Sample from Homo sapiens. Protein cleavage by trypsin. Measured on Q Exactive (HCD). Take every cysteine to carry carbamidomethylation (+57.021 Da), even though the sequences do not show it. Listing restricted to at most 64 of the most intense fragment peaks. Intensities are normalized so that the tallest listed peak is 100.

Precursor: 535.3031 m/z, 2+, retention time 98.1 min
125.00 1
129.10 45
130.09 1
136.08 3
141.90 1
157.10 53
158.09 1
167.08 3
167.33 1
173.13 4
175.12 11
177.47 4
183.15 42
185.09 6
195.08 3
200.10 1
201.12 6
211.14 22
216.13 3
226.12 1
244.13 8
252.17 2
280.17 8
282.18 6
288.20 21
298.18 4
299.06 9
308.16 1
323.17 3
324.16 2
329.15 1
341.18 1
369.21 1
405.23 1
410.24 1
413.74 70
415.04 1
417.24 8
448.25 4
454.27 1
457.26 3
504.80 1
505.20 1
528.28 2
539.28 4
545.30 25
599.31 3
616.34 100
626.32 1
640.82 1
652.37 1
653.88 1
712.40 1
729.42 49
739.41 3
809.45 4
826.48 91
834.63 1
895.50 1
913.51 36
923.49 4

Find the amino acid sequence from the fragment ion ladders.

Precursor m/z = 535.3031, charge = 2+, neutral mass = 1068.592 Da.

y ions in order from the C-terminus, measured from water plus a proton (19.018):
y1 175.12: +156.10 = R
y2 288.20: +113.08 = L/I
y3 417.24: +129.04 = E
y4 545.30: +128.06 = Q
y5 616.34: +71.04 = A
y6 729.42: +113.08 = L/I
y7 826.48: +97.06 = P
y8 913.51: +87.03 = S
Gap between the last y ion and the whole peptide (MH+): 156.09 = a gap that may be R, or G + V (this step gives no order)

b ladder, read from the N-terminal end, beginning with a proton (1.007):
b(n) 157.10: +156.09 = a gap that may be R, or G + V (this step gives no order)
b(n) 244.13: +87.03 = S
b(n) 341.18: +97.05 = P
b(n) 454.27: +113.09 = L/I

Combined: <gap 156.09>SPLAQELR. These steps give only the mass of each gap. L = Leu or Ile.

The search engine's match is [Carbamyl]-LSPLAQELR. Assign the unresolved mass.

[Carbamyl]-L weighs 156.090, for the gap of 156.09.
The peptide's calculated mass is 1068.593 Da.

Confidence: 85%
Peak labels:
| m/z | ion |
|---|---|
| 129.10 | a(1) |
| 157.10 | b(1) |
| 158.09 | y(1)-NH3 |
| 167.08 | internal SP-H2O |
| 175.12 | y(1) |
| 183.15 | internal PL-CO |
| 185.09 | internal SP |
| 200.10 | internal AQ |
| 211.14 | internal PL |
| 216.13 | a(2) |
| 226.12 | b(2)-H2O |
| 244.13 | b(2) |
| 280.17 | internal SPL-H2O |
| 282.18 | internal PLA |
| 288.20 | y(2) |
| 298.18 | internal SPL |
| 323.17 | b(3)-H2O |
| 329.15 | internal AQE |
| 341.18 | b(3) |
| 369.21 | internal SPLA |
| 405.23 | y(7)-NH3^2 |
| 410.24 | internal PLAQ |
| 413.74 | y(7)^2 |
| 417.24 | y(3) |
| 448.25 | y(8)-H2O^2 |
| 454.27 | b(4) |
| 457.26 | y(8)^2 |
| 528.28 | y(4)-NH3 |
| 539.28 | internal PLAQE |
| 545.30 | y(4) |
| 599.31 | y(5)-NH3 |
| 616.34 | y(5) |
| 652.37 | internal PLAQEL |
| 712.40 | y(6)-NH3 |
| 729.42 | y(6) |
| 809.45 | y(7)-NH3 |
| 826.48 | y(7) |
| 913.51 | y(8) |